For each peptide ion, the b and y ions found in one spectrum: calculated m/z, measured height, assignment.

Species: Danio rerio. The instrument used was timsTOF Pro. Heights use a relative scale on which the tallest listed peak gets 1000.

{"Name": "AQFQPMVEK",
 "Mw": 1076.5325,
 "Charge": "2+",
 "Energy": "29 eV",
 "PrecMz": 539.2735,
 "ions": [[200.103, 146, "b2"], [276.155, 132, "y2"], [347.171, 146, "b3"], [375.224, 41, "y3"], [475.230, 187, "b4"], [506.264, 269, "y4"], [572.283, 59, "b5"], [603.317, 1000, "y5"], [703.323, 41, "b6"], [731.376, 87, "y6"], [878.444, 771, "y7"], [931.434, 192, "b8"]]}

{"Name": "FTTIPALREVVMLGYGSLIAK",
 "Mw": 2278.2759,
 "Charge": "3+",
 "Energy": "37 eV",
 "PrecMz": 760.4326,
 "ions": [[331.234, 295, "y3"], [350.171, 614, "b3"], [444.318, 523, "y4"], [461.274, 489, "y9^2"], [463.255, 466, "b4"], [515.290, 205, "b9^2"], [531.350, 648, "y5"], [560.308, 295, "b5"], [588.372, 500, "y6"], [614.358, 227, "b11^2"], [631.345, 352, "b6"], [751.435, 489, "y7"], [808.456, 261, "y8"], [860.495, 477, "y16^2"], [909.021, 455, "y17^2"], [921.540, 216, "y9"], [965.563, 614, "y18^2"], [1016.087, 773, "y19^2"], [1052.581, 341, "y10"], [1066.611, 136, "y20^2"], [1067.093, 1000, "b20^2"], [1151.649, 273, "y11"], [1227.710, 250, "b11"]]}

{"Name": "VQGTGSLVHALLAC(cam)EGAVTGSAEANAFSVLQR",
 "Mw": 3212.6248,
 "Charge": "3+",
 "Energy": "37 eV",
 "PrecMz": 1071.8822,
 "ions": [[416.262, 95, "y3"], [467.759, 105, "y8^2"], [602.362, 105, "y5"], [643.341, 295, "b7"], [725.868, 316, "y14^2"], [749.430, 116, "y6"], [797.406, 442, "b16^2"], [810.921, 463, "y16^2"], [820.468, 211, "y7"], [832.925, 1000, "b17^2"], [882.459, 621, "b18^2"], [903.953, 453, "y18^2"], [932.983, 748, "b19^2"], [934.510, 295, "y8"], [961.494, 947, "b20^2"], [983.968, 147, "y19^2"], [1005.010, 495, "b21^2"], [1005.548, 295, "y9"], [1019.487, 284, "y20^2"], [1040.528, 495, "b22^2"], [1105.050, 305, "b23^2"], [1134.590, 95, "y10"], [1140.568, 726, "b24^2"], [1197.590, 411, "b25^2"], [1205.627, 621, "y11"], [1233.108, 253, "b26^2"], [1292.659, 126, "y12"], [1306.642, 631, "b27^2"], [1349.681, 463, "y13"], [1350.158, 316, "b28^2"]]}